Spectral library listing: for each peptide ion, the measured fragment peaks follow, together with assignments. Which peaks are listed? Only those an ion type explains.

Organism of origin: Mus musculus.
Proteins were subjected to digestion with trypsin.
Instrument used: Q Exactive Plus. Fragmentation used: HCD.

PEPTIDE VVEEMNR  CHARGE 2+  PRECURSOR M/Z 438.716
[72.0816,100%] <imm V>
[84.0452,2%] <imm E-H2O>
[102.0554,7%] <imm E>
[104.0537,4%] <imm M>
[112.0877,3%] <imm R-NH3>
[129.1134,2%] <imm R>
[158.0921,2%] <y1-NH3>
[171.1496,71%] <a2>
[175.1194,16%] <y1>
[199.1442,19%] <b2>
[201.1236,5%] <int VE-CO>
[229.1187,4%] <int VE>
[231.0977,2%] <int EE-CO>
[233.0952,5%] <int EM-CO>
[259.0921,1%] <int EE>
[261.0905,3%] <int EM>
[272.1351,2%] <y2-NH3>
[289.1618,3%] <y2>
[403.1786,2%] <y3-NH3>
[420.2034,8%] <y3>
[531.2350,2%] <y4-H2O>
[549.2454,16%] <y4>
[660.2751,6%] <y5-H2O>
[678.2888,57%] <y5>
[777.3592,8%] <y6>
Confidence in the match: 99%

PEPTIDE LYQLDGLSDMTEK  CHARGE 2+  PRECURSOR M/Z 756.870
[129.1027,24%] <y1-H2O>
[130.0867,12%] <y1-NH3>
[136.0761,100%] <imm Y>
[143.1183,3%] <int GL-CO>
[147.1133,28%] <y1>
[171.1129,5%] <int GL>
[173.1292,6%] <int LS-CO>
[183.1138,4%] <int LS-H2O>
[201.1232,10%] <int LS>
[214.1550,16%] <int QL-CO>
[229.1182,5%] <int LD>
[242.1500,12%] <int QL>
[249.1604,93%] <a2>
[258.1449,9%] <y2-H2O>
[276.1569,6%] <y2>
[277.1549,37%] <b2>
[292.1299,36%] <int YQ>
[357.1769,9%] <int QLD>
[377.2049,19%] <y3>
[405.2141,47%] <b3>
[508.2446,23%] <y4>
[518.2967,6%] <b4>
[605.2651,3%] <y5-H2O>
[609.7886,26%] <y11-H2O^2>
[618.7905,3%] <y11^2>
[623.2690,10%] <y5>
[710.3038,42%] <y6>
[823.3871,9%] <y7>
[880.4109,58%] <y8>
[977.4266,5%] <y9-H2O>
[995.4360,69%] <y9>
[1108.5233,64%] <y10>
[1218.5706,4%] <y11-H2O>
[1219.5588,29%] <b11-H2O>
[1236.5760,23%] <y11>
Confidence in the match: 99%

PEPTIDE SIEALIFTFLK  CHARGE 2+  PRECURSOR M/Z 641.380
[120.0812,12%] <imm F>
[129.1031,13%] <y1-H2O>
[147.1131,13%] <y1>
[173.1291,100%] <a2>
[201.1238,31%] <b2>
[330.1661,16%] <b3>
[655.3809,10%] <y5>
[768.4634,16%] <y6>
[881.5496,11%] <y7>
[1081.6228,25%] <y9>
Confidence in the match: 99%